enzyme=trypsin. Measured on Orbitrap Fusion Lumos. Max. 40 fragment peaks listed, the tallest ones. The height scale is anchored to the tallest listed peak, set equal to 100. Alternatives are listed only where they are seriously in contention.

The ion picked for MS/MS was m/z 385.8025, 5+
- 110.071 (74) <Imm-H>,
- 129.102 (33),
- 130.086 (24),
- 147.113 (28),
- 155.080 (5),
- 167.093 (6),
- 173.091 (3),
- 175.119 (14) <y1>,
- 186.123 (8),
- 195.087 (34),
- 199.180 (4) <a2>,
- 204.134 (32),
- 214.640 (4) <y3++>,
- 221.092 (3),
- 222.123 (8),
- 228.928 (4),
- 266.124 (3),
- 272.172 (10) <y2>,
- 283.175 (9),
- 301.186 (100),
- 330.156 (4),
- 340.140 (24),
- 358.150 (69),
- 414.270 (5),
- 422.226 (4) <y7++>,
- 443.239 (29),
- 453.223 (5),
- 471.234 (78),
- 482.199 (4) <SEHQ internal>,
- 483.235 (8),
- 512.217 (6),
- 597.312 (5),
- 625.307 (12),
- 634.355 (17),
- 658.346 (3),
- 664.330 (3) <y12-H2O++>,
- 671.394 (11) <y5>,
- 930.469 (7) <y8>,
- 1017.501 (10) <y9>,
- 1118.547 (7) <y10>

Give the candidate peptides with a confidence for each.
LLSEHQVTSSGDKDRPR - 99%

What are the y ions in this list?
y1, y2, y3, y5, y7, y8, y9 and y10.

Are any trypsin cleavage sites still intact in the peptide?
Uncut after K13; total 1.